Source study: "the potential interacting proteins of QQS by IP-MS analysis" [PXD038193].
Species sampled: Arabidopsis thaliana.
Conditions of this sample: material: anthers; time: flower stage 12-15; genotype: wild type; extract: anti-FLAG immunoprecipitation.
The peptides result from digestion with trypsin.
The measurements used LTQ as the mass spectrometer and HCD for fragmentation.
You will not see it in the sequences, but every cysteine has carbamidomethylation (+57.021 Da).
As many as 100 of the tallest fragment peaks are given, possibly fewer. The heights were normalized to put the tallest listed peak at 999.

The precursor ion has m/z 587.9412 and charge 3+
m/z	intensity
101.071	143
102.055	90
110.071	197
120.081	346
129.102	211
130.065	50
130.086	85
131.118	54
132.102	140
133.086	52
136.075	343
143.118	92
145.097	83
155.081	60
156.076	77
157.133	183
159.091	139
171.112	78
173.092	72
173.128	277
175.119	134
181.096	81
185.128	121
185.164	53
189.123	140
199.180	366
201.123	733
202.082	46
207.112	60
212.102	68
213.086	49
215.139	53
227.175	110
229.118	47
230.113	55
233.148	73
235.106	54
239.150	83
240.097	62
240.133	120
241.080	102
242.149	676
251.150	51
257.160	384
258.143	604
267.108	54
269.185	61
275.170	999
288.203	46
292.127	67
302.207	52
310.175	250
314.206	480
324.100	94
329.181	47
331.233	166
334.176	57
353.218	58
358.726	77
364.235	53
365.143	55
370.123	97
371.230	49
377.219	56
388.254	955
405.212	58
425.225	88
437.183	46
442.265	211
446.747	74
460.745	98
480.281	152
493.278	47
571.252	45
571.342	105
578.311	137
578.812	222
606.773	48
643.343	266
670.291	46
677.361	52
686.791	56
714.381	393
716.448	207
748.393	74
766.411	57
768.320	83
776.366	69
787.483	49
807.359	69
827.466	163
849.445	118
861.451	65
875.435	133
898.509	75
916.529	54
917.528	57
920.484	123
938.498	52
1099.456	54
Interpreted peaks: 175.12 y(1)+, 670.29 y(5)+, 807.36 y(6)+, 1099.46 y(8)+, 606.77 y(9)++, 686.79 y(10)++, 768.32 y(11)++, 227.18 b(2)+, 199.18 a(2)+, 102.06 E immonium, 110.07 H immonium, 120.08 F immonium, 136.08 Y immonium
Matches:
* IIYCLYEHCFSTR [80%]
Neutral mass: 1760.802 Da